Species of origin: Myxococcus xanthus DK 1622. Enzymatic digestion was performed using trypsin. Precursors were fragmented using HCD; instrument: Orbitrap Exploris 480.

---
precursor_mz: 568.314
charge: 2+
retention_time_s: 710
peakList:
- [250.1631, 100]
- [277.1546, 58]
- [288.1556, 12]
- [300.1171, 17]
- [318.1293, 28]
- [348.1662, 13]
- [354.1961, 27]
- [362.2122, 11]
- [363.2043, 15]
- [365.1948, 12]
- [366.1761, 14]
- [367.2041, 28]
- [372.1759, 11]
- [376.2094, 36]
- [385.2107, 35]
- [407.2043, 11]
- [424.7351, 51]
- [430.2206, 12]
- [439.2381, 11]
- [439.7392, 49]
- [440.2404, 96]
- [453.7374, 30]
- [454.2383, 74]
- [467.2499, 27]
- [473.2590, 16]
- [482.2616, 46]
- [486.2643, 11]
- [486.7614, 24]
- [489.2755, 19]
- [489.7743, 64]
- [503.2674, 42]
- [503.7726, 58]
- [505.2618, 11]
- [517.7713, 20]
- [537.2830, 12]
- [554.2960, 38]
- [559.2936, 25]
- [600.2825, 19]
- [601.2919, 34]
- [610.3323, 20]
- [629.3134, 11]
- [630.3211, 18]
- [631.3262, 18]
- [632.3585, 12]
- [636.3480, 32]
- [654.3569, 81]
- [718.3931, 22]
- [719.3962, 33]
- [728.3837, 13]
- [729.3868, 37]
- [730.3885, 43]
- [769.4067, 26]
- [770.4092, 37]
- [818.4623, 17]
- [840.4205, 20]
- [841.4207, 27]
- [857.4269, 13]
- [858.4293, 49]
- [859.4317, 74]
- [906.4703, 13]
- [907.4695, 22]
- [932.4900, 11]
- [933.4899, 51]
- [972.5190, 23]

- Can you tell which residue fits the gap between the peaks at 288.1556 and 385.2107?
  Gap: 97.0551 | Match: proline (P) | Residue mass: 97.0528

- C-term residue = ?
  T (threonine).

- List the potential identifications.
  VERPATPPPAT
Estimated confidence: probable
Alternatives: VERAPTPPPAT (unlikely)
The order of two neighbouring residues is in doubt.

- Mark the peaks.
  654.36 is b6, 454.24 is int(ERPA), 424.74 is b8(2+), 482.26 is y5, 376.21 is b7(2+), 385.21 is y4, 636.35 is b6-H2O, 473.26 is b9(2+), 363.20 is int(PPPA), 288.16 is y3

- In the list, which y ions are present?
  y3, y4 and y5.

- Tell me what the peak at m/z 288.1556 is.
  It is y3 at m/z 288.1556: the last 3 residues (PAT), charge 1+.